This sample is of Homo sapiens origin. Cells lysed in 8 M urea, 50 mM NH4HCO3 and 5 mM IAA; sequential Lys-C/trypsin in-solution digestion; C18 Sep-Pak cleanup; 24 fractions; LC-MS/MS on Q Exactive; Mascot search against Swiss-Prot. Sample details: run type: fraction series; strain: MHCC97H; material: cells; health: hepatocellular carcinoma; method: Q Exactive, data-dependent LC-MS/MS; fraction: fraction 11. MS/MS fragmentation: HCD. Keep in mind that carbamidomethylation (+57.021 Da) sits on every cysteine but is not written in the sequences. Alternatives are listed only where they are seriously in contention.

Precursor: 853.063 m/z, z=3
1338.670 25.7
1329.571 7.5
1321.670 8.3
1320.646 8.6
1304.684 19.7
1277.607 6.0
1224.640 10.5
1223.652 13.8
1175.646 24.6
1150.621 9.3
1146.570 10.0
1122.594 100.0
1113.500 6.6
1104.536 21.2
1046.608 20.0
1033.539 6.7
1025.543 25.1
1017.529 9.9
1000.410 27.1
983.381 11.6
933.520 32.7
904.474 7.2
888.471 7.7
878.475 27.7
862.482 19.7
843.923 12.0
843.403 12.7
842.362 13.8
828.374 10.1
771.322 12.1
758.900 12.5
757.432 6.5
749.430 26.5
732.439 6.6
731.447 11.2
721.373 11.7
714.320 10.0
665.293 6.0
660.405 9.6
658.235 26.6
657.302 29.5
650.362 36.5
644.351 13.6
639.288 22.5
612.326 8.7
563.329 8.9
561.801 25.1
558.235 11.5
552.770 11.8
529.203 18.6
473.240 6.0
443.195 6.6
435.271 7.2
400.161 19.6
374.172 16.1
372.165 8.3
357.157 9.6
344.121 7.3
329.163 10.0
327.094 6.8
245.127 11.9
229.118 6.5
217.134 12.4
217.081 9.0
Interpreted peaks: {"y3 +FLR": 435.271, "y4 +Q": 563.329, "y5 +S": 650.362, "y6 +V": 749.430, "y7 +E": 878.475, "y8 +F": 1025.543, "y9 +P": 1122.594, "y9^2": 561.801, "y10 +T": 1223.652, "y10^2": 612.326, "y11 +D": 1338.670, "GNGD internal": 344.121, "PFE internal": 374.172, "PFEV internal": 473.240}
Leading candidate: (ac)-M(ox)CINSVGNGDIDTPFEVSQFLR, probability 0.90
PTMs: acetylation on the N-terminus and oxidation on M1
Elemental formula: C109H169N29O38S2
Share of listed intensity explained: 34%
Bonds covered: 9 of 21
Organism: Homo sapiens
Residues the ladder does not order: M1-I11, F20-R22